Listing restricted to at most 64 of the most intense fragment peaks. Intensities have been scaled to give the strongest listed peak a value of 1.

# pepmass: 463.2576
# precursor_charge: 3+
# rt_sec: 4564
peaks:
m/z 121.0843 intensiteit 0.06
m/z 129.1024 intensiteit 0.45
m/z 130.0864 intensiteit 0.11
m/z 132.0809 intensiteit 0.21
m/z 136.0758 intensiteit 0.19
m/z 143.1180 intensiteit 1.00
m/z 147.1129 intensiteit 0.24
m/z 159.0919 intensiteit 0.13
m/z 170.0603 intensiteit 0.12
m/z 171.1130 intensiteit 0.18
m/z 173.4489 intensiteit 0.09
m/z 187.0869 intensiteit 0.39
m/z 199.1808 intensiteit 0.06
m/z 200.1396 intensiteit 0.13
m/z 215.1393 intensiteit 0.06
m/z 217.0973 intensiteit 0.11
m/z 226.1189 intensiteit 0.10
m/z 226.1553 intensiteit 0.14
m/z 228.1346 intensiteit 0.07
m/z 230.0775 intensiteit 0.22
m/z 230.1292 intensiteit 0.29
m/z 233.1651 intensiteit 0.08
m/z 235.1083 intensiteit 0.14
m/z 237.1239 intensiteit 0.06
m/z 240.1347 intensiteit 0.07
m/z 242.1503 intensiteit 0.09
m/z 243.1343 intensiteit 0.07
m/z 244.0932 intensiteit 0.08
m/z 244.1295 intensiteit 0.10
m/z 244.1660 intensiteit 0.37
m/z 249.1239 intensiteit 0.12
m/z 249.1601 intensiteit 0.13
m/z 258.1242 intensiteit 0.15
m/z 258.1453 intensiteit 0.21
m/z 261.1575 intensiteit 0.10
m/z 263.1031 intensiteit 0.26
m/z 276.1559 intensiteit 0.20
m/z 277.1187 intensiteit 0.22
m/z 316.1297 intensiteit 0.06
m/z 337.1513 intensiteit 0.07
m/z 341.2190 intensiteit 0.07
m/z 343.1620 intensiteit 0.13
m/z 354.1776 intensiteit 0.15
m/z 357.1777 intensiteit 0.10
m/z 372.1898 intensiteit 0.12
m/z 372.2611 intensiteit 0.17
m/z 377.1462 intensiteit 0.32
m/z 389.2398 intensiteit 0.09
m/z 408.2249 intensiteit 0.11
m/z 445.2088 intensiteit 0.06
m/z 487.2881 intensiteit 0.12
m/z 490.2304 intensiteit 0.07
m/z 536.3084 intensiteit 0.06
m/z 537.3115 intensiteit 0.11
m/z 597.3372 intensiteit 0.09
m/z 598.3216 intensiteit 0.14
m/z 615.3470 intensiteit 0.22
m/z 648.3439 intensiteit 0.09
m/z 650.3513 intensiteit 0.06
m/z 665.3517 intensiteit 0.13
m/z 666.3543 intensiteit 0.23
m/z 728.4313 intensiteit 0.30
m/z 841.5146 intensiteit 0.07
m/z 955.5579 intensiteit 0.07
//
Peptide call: AVFDNLLQDKPK
Conf.: almost certain
PTMs: none; Intensity explained: 45%; Cleavages seen: 9 of 11; Protein match: Pyruvate synthase (nifJ, D5RDA3); Residues: 378-389; Measured neutral mass: 1386.751 Da
Assigned peaks:
| m/z | ion |
|---|---|
| 129.1024 | y1-H2O |
| 130.0864 | y1-NH3 |
| 143.1180 | a2 |
| 147.1129 | y1 |
| 171.1130 | b2 |
| 226.1553 | y2-H2O |
| 244.1660 | y2 |
| 341.2190 | internal-NLL |
| 343.1620 | internal-DNL |
| 357.1777 | internal-LQD |
| 372.1898 | internal-QDK |
| 372.2611 | y3 |
| 377.1462 | internal-FDN |
| 487.2881 | y4 |
| 490.2304 | internal-FDNL |
| 597.3372 | y5-H2O |
| 598.3216 | y5-NH3 |
| 615.3470 | y5 |
| 650.3513 | y11-NH3++ |
| 728.4313 | y6 |
| 841.5146 | y7 |
| 955.5579 | y8 |

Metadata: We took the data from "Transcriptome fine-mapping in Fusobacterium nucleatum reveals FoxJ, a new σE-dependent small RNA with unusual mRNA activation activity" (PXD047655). The sample was taken from Fusobacterium nucleatum subsp. nucleatum ATCC 23726. Sample details: strain: ATCC 23726; material: cells; genome: NZ_CP028109.1. Protease used: trypsin. Setup: Orbitrap Fusion, HCD.